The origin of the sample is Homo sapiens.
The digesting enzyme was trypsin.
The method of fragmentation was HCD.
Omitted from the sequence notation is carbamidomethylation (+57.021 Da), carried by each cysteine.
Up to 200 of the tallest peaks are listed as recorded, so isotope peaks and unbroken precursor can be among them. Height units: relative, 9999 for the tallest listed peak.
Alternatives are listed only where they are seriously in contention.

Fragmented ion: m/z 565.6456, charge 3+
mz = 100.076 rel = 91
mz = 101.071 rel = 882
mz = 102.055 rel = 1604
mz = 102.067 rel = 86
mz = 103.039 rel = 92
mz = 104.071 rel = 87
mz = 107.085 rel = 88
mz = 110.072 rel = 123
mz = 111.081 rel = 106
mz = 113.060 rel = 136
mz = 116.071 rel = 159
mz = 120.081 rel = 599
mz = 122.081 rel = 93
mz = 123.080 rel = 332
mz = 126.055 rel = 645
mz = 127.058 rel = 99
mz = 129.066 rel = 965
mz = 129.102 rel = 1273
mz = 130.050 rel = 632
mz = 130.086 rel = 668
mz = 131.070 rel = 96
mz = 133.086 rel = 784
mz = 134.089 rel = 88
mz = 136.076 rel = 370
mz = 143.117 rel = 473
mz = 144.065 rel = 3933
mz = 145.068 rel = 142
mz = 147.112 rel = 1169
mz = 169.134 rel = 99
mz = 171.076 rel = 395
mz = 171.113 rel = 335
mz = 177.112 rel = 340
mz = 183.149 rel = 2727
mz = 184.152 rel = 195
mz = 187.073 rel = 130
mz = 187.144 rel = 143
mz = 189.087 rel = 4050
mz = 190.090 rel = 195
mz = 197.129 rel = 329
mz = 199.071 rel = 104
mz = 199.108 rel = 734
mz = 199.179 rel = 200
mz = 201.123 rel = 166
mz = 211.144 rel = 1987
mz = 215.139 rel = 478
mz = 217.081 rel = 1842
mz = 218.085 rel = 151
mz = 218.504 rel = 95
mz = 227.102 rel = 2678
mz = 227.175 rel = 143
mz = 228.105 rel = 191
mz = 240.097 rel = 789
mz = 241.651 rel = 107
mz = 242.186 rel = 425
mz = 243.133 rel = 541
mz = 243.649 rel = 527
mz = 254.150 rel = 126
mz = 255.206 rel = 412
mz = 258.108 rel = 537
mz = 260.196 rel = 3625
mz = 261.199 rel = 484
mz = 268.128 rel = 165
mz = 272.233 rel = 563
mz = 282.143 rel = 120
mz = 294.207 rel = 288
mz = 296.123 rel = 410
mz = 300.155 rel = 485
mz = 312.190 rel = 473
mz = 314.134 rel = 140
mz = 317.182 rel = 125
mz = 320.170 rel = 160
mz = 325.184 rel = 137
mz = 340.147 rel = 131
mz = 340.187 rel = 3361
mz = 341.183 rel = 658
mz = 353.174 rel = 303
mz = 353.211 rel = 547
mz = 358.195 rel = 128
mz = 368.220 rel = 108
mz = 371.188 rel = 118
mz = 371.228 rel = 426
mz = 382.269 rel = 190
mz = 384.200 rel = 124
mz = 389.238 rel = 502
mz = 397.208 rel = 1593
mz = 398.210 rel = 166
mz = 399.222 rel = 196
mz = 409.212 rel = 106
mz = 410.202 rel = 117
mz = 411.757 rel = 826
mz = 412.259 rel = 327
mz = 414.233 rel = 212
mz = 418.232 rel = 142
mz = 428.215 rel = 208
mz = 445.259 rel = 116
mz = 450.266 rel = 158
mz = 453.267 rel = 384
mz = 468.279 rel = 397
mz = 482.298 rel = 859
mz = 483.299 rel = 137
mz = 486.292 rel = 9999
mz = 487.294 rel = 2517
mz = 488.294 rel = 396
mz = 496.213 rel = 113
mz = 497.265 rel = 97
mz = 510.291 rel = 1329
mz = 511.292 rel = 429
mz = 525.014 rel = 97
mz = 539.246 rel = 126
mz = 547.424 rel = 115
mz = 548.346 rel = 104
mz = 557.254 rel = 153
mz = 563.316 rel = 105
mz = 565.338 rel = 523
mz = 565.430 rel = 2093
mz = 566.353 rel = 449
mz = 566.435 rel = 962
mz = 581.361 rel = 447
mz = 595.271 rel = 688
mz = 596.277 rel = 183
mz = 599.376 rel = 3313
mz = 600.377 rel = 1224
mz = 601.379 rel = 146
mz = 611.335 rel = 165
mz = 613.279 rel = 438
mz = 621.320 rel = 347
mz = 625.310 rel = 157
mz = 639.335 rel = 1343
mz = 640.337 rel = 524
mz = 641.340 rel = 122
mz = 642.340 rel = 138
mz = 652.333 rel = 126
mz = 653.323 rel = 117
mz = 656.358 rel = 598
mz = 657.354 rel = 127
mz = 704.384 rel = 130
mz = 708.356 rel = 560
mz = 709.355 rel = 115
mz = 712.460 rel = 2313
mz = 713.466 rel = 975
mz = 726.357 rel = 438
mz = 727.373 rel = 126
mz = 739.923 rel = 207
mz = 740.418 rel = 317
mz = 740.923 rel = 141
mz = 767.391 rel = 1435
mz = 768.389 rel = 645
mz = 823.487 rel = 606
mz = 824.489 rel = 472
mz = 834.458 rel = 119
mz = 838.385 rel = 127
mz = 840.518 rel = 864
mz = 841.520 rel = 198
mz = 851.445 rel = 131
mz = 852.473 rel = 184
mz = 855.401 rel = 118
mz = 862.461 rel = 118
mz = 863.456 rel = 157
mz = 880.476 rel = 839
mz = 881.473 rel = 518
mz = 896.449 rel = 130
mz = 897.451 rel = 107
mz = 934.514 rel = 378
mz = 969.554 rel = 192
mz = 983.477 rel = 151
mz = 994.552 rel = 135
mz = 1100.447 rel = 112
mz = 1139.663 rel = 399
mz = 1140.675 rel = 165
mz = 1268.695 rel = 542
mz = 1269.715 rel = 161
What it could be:
1) DTPLEGLEQLLPELK [99%]
Mods: none; Molecular formula: C76H127N17O26; Calculated mass: 1693.9138 Da; Intensity explained: 70%; Bond coverage: 13 of 14; From protein: Transmembrane protein 143 (TMEM143, Q96AN5); Precursor neutral mass: 1693.915 Da
Assigned peaks: 101.071: immonium Q; 102.055: immonium E; 129.102: y1-H2O; 130.086: y1-NH3; 143.117: int GL-CO; 147.112: y1; 171.113: int GL; 183.149: int PL-CO; 184.152: int PL-CO+i; 187.073: int EG; 189.087: a2; 190.090: a2+i; 199.071: b2-H2O; 199.108: int TP; 199.179: int LL-CO; 211.144: int PL; 215.139: int LE-CO; 217.081: b2; 218.085: b2+i; 227.102: int PE; 227.175: int LL; 228.105: int PE+i; 240.097: int EQ-H2O; 242.186: y2-H2O; 243.133: int LE; 243.649: y4(2+); 258.108: int EQ; 260.196: y2; 261.199: y2+i; 282.143: int LEG-H2O; 296.123: b3-H2O; 300.155: int LEG; 312.190: int TPL; 314.134: b3; 340.187: int PLE; 371.228: y3-H2O; 389.238: y3; 397.208: int PLEG; 398.210: int PLEG+i; 409.212: b4-H2O; 411.757: y7-H2O(2+); 412.259: y7-H2O(2+)+i; 428.215: int GLEQ; 453.267: int LLPE; 468.279: y4-H2O; 486.292: y4; 487.294: y4+i; 488.294: y4+2i; 510.291: int PLEGL; 511.292: int PLEGL+i; 581.361: y5-H2O; 595.271: b6-H2O; 596.277: b6-H2O+i; 599.376: y5; 600.377: y5+i; 601.379: y5+2i; 613.279: b6; 639.335: int PLEGLE; 640.337: int PLEGLE+i; 641.340: int PLEGLE+2i; 708.356: b7-H2O; 709.355: b7-H2O+i; 712.460: y6; 713.466: y6+i; 726.357: b7; 739.923: y13(2+); 740.418: y13(2+)+i; 740.923: y13(2+)+2i; 823.487: y7-NH3; 824.489: y7-NH3+i; 840.518: y7; 841.520: y7+i; 855.401: b8; 969.554: y8; 983.477: b9; 1139.663: y10; 1140.675: y10+i; 1268.695: y11